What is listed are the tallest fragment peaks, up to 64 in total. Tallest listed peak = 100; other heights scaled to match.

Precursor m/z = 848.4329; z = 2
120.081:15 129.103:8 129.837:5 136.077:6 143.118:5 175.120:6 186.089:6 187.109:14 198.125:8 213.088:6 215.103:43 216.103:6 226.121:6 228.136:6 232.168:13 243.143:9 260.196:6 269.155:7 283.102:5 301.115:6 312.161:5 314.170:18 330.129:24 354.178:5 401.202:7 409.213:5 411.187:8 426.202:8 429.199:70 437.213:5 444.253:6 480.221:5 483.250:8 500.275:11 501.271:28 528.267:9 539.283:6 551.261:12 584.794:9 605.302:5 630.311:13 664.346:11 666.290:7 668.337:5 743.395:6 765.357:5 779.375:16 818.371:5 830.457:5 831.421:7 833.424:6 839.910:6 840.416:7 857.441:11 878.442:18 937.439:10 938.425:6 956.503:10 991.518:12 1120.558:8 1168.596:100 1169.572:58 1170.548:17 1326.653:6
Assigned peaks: none
Peptide call: no reliable match
Neutral mass: 1694.851 Da

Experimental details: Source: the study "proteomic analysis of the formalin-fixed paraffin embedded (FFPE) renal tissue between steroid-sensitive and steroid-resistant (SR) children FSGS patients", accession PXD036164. Material from Homo sapiens was analysed. Sample conditions: material: kidney biopsy, formalin-fixed paraffin-embedded; clinical group: focal segmental glomerulosclerosis (children). Digestion was done with trypsin. MS instrument: Q Exactive HF | fragmentation: HCD.